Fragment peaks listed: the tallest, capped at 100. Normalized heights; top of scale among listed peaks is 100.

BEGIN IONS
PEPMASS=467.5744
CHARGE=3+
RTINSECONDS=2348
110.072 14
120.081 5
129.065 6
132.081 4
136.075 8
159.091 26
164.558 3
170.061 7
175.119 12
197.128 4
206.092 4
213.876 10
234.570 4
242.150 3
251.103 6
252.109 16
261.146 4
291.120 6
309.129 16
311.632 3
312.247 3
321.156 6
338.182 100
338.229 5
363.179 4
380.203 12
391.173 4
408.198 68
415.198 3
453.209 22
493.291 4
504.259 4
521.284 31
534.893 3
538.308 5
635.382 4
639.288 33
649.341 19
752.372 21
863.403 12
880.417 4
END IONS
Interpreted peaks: y(1) +R at 175.119 | y(2) +Y at 338.182 | y(3) +D at 453.209 | y(4) +W at 639.288 | y(5) +L at 752.372 | b(2) +HN at 252.109 | b(3) +G at 309.129 | b(4) +V at 408.198 | b(5) +I at 521.284 | b(5)^2 at 261.146 | b(6) +Q at 649.341 | y(2)-NH3 at 321.156 | y(4)-NH3^2 at 311.632 | y(6)-NH3 at 863.403 | b(3)-H2O at 291.120 | b(4)-NH3 at 391.173 | b(5)-NH3 at 504.259 | a(4) at 380.203 | a(5) at 493.291 | internal IQ at 242.150 | internal LWD at 415.198 | imm(H) at 110.072 | imm(Y) at 136.075 | imm(W) at 159.091
Shortlist: {"HNGVIQLWDYR": "firm, 99%"}
Modified residues: none
Theoretical neutral mass: 1399.6997 Da
Precursor mass error: +1.2 ppm
Bond coverage: 9 of 10
From protein: Coatomer subunit alpha (COPA, P53621)
Species: Homo sapiens
Measured neutral mass: 1399.701 Da
Specificity: one end was not made by the enzyme

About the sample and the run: The sample comes from Homo sapiens. The sample: material: nuclear extract; genotype: doxycycline-inducible 3xFlag-VCX3A; extract: anti-Flag immunoprecipitate. Cleaved with trypsin. Acquisition: HCD on Q Exactive HF.